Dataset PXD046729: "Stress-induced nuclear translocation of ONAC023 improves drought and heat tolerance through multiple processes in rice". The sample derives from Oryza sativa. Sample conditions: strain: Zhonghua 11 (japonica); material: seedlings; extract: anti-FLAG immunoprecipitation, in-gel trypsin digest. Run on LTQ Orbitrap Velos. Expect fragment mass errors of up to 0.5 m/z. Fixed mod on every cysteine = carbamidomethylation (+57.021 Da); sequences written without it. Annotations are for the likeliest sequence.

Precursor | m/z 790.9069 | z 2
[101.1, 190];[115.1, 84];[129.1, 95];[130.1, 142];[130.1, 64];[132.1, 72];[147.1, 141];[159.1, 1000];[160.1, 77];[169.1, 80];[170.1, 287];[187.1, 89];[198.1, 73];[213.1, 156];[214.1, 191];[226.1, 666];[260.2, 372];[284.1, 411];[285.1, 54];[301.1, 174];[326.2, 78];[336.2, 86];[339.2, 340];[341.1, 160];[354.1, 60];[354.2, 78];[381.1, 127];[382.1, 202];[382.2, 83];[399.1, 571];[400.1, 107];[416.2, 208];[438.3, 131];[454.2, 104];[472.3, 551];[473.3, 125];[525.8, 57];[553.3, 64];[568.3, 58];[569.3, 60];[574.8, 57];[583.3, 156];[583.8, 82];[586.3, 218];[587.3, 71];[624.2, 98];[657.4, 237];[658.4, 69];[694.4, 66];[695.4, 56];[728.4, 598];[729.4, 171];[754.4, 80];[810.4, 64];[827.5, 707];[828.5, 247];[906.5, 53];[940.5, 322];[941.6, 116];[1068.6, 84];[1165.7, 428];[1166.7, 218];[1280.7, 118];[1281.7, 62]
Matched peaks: none
ID: no confident match
Observed mass: 1579.799 Da